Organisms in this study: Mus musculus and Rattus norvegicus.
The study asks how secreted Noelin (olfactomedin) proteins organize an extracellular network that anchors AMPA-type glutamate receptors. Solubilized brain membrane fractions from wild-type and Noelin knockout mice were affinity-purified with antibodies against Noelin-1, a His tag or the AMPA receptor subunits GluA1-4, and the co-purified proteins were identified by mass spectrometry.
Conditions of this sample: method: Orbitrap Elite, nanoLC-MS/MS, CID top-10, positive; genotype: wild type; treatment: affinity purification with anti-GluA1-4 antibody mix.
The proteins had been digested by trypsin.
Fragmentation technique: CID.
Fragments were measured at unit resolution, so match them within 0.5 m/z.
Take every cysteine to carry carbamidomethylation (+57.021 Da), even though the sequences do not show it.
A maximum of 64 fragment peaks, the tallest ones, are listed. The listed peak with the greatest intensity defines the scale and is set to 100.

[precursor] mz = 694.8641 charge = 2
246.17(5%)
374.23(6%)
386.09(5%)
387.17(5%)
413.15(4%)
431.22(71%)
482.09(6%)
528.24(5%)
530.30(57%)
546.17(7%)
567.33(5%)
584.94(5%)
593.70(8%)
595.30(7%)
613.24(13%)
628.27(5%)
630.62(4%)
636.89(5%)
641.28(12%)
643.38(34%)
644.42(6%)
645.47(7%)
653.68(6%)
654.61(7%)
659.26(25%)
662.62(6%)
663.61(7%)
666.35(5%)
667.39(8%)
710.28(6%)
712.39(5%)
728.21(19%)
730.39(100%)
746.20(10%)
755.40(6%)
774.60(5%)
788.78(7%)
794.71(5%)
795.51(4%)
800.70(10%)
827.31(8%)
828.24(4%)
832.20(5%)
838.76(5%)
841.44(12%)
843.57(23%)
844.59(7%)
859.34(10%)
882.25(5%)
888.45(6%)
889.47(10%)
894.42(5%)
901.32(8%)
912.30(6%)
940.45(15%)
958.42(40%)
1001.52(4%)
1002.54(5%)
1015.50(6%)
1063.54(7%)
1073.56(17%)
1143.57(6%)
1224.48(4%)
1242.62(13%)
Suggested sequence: S(+27.99)SLDDLSIVGQVK
Confidence: 0.40
Next best: SS(+27.99)LDDLSIVGQVK - 0.30; (+27.99)-SSLDDLSIVGQVK - 0.15
Positional isomers that this scan does not fully resolve.
Observed mass: 1387.714 Da
Fragment matches (first sequence):
246.17(5%) = y2
374.23(6%) = y3
386.09(5%) = ?
387.17(5%) = ?
413.15(4%) = ?
431.22(71%) = y4
482.09(6%) = ?
528.24(5%) = ?
530.30(57%) = y5
546.17(7%) = b5
567.33(5%) = ?
584.94(5%) = ?
593.70(8%) = y11^2
595.30(7%) = ?
613.24(13%) = ?
628.27(5%) = ?
630.62(4%) = ?
636.89(5%) = ?
641.28(12%) = b6-H2O
643.38(34%) = y6
644.42(6%) = y6 iso1
645.47(7%) = ?
653.68(6%) = ?
654.61(7%) = ?
659.26(25%) = b6
662.62(6%) = ?
663.61(7%) = ?
666.35(5%) = ?
667.39(8%) = ?
710.28(6%) = ?
712.39(5%) = y7-H2O
728.21(19%) = b7-H2O
730.39(100%) = y7
746.20(10%) = b7
755.40(6%) = ?
774.60(5%) = ?
788.78(7%) = ?
794.71(5%) = ?
795.51(4%) = ?
800.70(10%) = ?
827.31(8%) = ?
828.24(4%) = ?
832.20(5%) = ?
838.76(5%) = ?
841.44(12%) = b8-H2O
843.57(23%) = y8
844.59(7%) = y8 iso1
859.34(10%) = b8
882.25(5%) = ?
888.45(6%) = ?
889.47(10%) = ?
894.42(5%) = ?
901.32(8%) = ?
912.30(6%) = ?
940.45(15%) = b9-H2O
958.42(40%) = b9 or y9
1001.52(4%) = ?
1002.54(5%) = ?
1015.50(6%) = b10
1063.54(7%) = ?
1073.56(17%) = y10
1143.57(6%) = b11
1224.48(4%) = b12-H2O
1242.62(13%) = b12